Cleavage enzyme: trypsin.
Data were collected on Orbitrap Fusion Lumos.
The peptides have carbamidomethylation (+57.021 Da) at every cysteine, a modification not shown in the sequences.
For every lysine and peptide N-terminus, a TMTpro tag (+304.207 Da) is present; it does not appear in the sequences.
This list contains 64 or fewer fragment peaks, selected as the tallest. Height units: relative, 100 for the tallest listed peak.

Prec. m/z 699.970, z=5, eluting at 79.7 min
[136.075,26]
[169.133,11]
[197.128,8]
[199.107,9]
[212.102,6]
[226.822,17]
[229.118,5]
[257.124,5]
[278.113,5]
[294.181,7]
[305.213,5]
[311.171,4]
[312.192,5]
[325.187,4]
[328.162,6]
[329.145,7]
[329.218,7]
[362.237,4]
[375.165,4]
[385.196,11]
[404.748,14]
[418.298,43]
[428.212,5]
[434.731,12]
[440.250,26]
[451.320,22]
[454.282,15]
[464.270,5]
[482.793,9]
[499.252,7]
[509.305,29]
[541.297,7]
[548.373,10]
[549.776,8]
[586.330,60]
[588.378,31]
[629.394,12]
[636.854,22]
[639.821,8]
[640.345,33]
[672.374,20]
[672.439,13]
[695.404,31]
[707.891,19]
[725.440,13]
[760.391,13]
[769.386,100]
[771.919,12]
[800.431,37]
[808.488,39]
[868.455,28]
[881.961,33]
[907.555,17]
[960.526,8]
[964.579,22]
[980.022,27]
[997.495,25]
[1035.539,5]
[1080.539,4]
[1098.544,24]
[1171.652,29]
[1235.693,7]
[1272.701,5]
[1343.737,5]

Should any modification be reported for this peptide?
No modifications to list.

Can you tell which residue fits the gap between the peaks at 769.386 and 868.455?
Gap: 99.069 | Match: valine (V) | Residue mass: 99.068

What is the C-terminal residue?
K, lysine.

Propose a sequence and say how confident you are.
1. GFMEVETPTLQPVYGGAAATPFTTHHK: firm

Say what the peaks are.
imm(Y) 136.075, PV-CO internal 169.133, PV internal 197.128, TP internal 199.107, EV internal 229.118, GGAA internal 257.124, YGG internal 278.113, PTL-H2O internal 294.181, tag ion 305.213, PTL internal 312.192, QPV internal 325.187, b1 362.237, PTLQ internal 440.250, y1 451.320, y5++ 464.270, b2 509.305, y7++ 586.330, y2 588.378, y8++ 636.854, b3 640.345, y9++ 672.374, y10++ 707.891, y3 725.440, b4 769.386, y12++ 771.919, y13++ 800.431, b5 868.455, y14++ 881.961, y16++ 980.022, b6 997.495, y17-NH3++ 1035.539, b7-H2O 1080.539, b7 1098.544, y7 1171.652, y8 1272.701, y9 1343.737

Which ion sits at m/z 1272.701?
The signal at m/z 1272.701 is annotated y8: the last 8 residues (TPFTTHHK), charge 1+.

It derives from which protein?
Lysine--tRNA ligase (lysS, Q6MKP9), residues 204 to 230.

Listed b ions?
b1, b2, b3, b4, b5, b6 and b7.

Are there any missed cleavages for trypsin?
Missed sites: 0.